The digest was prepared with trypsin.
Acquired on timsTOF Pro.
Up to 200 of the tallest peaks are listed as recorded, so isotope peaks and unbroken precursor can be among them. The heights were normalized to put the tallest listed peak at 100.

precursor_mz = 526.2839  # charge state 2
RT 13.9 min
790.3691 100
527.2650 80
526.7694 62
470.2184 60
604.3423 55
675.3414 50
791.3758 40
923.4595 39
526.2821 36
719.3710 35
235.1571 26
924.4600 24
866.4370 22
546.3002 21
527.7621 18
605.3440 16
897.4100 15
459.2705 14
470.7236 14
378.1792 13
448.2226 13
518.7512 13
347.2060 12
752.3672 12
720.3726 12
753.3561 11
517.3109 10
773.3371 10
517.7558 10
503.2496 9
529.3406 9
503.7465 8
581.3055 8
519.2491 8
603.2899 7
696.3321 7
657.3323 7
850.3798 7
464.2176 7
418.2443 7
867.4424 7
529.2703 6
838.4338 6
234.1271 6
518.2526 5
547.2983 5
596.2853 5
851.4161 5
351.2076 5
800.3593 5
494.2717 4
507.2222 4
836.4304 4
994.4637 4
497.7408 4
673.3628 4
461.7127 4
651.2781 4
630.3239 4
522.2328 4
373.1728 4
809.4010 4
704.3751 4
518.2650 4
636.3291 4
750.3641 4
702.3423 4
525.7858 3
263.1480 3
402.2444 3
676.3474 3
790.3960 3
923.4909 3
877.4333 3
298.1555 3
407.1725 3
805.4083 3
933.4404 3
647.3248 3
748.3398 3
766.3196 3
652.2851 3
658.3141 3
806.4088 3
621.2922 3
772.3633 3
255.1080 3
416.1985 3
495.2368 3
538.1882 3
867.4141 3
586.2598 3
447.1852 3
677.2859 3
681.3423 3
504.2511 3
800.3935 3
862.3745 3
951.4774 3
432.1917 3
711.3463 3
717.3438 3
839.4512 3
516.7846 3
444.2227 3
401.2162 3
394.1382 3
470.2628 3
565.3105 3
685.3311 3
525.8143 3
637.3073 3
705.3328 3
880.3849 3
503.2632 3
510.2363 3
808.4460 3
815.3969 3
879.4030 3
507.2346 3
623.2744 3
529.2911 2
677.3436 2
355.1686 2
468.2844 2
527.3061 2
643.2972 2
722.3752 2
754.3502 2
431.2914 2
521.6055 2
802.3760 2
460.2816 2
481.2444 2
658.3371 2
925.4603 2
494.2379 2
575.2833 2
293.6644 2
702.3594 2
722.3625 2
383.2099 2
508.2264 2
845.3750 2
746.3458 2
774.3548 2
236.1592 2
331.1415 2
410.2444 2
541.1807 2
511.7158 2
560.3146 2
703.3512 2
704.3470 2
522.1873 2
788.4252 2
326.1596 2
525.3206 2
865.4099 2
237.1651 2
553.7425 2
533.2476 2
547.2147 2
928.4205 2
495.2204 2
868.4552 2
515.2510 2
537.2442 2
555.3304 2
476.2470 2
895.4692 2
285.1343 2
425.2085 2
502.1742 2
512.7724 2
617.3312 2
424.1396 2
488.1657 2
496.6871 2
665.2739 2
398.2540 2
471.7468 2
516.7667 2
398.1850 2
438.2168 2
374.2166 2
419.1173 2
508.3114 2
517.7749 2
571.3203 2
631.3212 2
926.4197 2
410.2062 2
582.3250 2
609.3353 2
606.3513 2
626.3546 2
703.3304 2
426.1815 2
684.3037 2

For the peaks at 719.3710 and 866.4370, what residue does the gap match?
The distance between the peaks is 147.0660, which fits the residue mass of phenylalanine (F), 147.0684.

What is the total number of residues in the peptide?
10 residues in total.

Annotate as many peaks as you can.
293.6644 y6-H2O^2
347.2060 y3
373.1728 int(N[+0.9840]SVA)
401.2162 y4-NH3
418.2443 y4
425.2085 y8-NH3^2
448.2226 b4
517.3109 y5
526.2821 parent^2
604.3423 y6
605.3440 y6 13C
606.3513 y6 13C2
702.3423 y7-NH3
703.3512 y7-NH3 13C
719.3710 y7
720.3726 y7 13C
866.4370 y8
867.4424 y8 13C
877.4333 b9
923.4595 y9
924.4600 y9 13C
925.4603 y9 13C2

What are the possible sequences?
1) KGFN[+0.9840]SVATAR (firm)

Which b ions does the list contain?
b4 and b9.

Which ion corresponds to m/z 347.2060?
The ion observed at m/z 347.2060 is y3. It represents the last 3 residues (TAR), charge 1+.

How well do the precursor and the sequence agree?
Referenced to the computed m/z of 526.2802, the error is +7.1 ppm.

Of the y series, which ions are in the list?
y3, y4, y5, y6, y7, y8 and y9.